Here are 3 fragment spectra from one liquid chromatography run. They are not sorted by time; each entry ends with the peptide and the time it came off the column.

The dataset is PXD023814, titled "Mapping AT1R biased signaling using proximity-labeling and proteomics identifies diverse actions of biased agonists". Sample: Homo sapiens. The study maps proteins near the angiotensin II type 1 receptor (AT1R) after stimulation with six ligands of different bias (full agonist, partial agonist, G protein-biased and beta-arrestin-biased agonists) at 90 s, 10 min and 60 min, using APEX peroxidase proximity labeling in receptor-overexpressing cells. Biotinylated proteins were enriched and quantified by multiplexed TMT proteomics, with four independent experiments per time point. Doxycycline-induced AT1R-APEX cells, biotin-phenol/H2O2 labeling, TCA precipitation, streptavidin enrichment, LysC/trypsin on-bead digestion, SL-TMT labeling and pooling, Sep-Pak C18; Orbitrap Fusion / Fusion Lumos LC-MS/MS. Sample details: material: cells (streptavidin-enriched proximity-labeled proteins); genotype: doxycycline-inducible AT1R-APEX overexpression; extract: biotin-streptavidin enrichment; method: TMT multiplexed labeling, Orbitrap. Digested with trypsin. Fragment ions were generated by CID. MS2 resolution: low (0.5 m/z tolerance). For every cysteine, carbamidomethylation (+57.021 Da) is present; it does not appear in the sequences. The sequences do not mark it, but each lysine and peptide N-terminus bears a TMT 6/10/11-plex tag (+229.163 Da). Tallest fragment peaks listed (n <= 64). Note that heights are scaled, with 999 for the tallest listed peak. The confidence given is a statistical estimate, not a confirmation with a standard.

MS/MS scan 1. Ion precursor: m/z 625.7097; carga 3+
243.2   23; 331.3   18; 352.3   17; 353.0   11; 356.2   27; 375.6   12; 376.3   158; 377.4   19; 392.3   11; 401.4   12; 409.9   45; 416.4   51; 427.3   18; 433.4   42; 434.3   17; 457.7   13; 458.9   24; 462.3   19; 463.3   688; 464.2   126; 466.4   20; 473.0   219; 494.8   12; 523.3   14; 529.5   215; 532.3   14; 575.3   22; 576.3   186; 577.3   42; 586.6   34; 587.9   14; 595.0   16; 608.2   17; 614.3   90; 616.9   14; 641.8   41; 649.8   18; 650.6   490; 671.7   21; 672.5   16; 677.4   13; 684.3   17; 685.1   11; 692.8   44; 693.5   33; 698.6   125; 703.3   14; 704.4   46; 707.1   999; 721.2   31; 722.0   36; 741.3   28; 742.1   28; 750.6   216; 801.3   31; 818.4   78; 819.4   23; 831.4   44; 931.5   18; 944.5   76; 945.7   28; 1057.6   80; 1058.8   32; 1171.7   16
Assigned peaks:
376.3	y1
463.3	y2
576.3	y3
704.4	y4
818.4	y5
409.9	y5(2+)
575.3	b3
831.4	b5
944.5	b6
473.0	b6(2+)
1057.6	b7
529.5	b7(2+)
1171.7	b8
650.6	b9(2+)
707.1	b10(2+)
750.6	b11(2+)
377.4	y1 iso1
464.2	y2 iso1
819.4	y5 iso1
945.7	b6 iso1
1058.8	b7 iso1
Call: TPFQQIINQISK
Posterior probability: 99%
RT: 80.3 min

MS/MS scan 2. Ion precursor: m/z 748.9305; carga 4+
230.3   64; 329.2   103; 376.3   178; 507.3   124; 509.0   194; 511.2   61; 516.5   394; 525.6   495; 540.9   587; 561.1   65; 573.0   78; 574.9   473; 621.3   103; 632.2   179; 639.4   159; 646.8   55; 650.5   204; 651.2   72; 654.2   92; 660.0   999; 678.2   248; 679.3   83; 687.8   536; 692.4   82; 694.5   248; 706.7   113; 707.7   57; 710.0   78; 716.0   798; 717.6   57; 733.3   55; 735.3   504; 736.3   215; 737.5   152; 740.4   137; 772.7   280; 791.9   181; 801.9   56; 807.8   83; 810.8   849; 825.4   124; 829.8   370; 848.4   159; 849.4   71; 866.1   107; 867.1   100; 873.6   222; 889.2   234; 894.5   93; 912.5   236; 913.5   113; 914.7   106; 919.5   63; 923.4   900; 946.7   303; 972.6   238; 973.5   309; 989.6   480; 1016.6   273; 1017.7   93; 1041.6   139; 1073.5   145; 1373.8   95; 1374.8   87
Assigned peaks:
376.3	y1
507.3	y2
621.3	y3
735.3	y5
848.4	y6
919.5	y7
1016.6	y8
509.0	y8(2+)
1373.8	y11
687.8	y11(2+)
866.1	y12(2+)
923.4	y13(2+)
972.6	y14(2+)
1041.6	y15(2+)
694.5	y15(3+)
329.2	b1
639.4	b4
825.4	b5
912.5	b6
525.6	b7(2+)
574.9	b8(2+)
810.8	b10(2+)
540.9	b10(3+)
573.0	b11(3+)
660.0	b13(3+)
692.4	b14(3+)
1073.5	b15(2+)
716.0	b15(3+)
772.7	b17(3+)
829.8	b19(3+)
894.5	b6-18
736.3	y5 iso1
849.4	y6 iso1
913.5	b6 iso1
1017.7	y8 iso1
1374.8	y11 iso1
Call: VPVNWSHVNKPPYPALGGNMK
Posterior probability: 90%
RT: 60.9 min

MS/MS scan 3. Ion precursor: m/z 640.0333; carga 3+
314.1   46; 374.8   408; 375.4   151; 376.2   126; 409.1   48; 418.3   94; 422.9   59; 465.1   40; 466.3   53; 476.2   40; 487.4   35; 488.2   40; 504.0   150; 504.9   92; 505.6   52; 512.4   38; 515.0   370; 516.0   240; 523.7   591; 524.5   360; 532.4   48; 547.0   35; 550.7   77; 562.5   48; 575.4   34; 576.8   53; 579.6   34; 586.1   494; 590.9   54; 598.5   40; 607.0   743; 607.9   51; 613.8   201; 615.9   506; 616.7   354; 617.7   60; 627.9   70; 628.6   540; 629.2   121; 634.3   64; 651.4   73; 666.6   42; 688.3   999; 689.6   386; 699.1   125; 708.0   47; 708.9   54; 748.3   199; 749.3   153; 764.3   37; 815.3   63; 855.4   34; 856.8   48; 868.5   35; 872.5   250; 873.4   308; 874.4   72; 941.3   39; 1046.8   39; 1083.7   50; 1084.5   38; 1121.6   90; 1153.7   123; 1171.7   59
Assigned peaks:
376.2	y1
651.4	y3
748.3	y4
374.8	y4(2+)
418.3	y5(2+)
523.7	y7(2+)
615.9	y9(2+)
575.4	b3
688.3	b4
872.5	b6
586.1	b9(2+)
476.2	b7-18(2+)
699.1	b11-18(2+)
Call: MTLIPSPNSPFQK
Posterior probability: 99%
RT: 66.9 min